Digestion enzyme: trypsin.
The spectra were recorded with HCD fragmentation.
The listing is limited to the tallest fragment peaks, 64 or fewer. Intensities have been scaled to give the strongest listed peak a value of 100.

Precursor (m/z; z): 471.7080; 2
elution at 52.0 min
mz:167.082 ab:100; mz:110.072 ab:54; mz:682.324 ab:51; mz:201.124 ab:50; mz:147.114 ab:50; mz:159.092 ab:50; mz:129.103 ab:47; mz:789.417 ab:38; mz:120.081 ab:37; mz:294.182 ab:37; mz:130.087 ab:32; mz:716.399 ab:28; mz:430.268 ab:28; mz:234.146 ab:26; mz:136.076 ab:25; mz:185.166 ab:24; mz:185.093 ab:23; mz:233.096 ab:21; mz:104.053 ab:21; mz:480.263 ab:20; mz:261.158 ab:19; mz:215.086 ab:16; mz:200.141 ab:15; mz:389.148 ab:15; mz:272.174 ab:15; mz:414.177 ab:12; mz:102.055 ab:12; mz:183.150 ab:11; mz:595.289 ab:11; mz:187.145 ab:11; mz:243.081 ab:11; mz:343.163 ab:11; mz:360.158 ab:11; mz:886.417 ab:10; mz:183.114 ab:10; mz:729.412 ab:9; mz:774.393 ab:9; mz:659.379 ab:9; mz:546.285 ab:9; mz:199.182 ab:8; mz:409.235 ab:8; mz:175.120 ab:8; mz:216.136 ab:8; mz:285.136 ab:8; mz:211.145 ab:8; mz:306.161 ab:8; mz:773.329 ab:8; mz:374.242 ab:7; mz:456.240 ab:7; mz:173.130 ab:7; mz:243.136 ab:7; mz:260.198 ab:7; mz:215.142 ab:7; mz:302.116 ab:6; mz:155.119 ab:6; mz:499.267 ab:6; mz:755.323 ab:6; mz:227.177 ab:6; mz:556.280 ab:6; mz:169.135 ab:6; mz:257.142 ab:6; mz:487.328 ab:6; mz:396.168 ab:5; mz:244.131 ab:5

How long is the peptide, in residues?
The peptide has 7 residues.

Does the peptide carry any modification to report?
No modification to report.

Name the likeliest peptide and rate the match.
EMSDWFK, 99%

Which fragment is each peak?
ion	m/z
y1	147.114
y2	294.182
y3	480.263
y4	595.289
y5	682.324
y1-H2O	129.103
y1-NH3	130.087
b2-H2O	243.081
a1	102.055
a2	233.096
internal SDW	389.148
immonium M	104.053
immonium F	120.081
immonium W	159.092

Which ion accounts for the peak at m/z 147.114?
The signal at m/z 147.114 is annotated y1: the last residue (K), charge 1+.

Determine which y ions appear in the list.
y1, y2, y3, y4 and y5.

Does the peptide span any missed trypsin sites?
None.

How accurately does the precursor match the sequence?
A theoretical m/z of 471.7049 puts the error at +6.5 ppm.